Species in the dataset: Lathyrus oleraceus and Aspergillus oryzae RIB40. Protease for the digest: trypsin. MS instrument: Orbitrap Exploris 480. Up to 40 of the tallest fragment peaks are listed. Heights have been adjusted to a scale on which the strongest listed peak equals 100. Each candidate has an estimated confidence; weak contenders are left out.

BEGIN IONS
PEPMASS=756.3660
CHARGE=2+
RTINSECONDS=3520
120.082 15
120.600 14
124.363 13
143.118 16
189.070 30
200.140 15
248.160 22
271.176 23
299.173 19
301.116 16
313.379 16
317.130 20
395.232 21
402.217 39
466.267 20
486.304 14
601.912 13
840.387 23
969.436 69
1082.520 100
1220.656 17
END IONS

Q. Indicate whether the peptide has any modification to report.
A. Yes, record carbamidomethylation on C8.

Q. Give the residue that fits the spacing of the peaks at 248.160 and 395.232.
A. gap=147.072; residue=phenylalanine (F); residue mass=147.068

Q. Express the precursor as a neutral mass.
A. 1510.717 Da, found by subtracting 1.00728 from the m/z and multiplying the difference by 2.

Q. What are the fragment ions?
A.
248.160	y2 +TK
395.232	y3 +F
466.267	y4 +A
840.387	y7 +C(cam)DV
969.436	y8 +E
1082.520	y9 +I
189.070	b2 +MG
317.130	b4 +AG
299.173	int GAGI
120.082	imm. F

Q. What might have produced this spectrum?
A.
#1 MGAGIIEC(cam)DVAFTK | very high

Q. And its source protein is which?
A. glycerophosphodiester phosphodiesterase (AO090001000113, Q2UP49, Aspergillus oryzae), residues 95 to 108.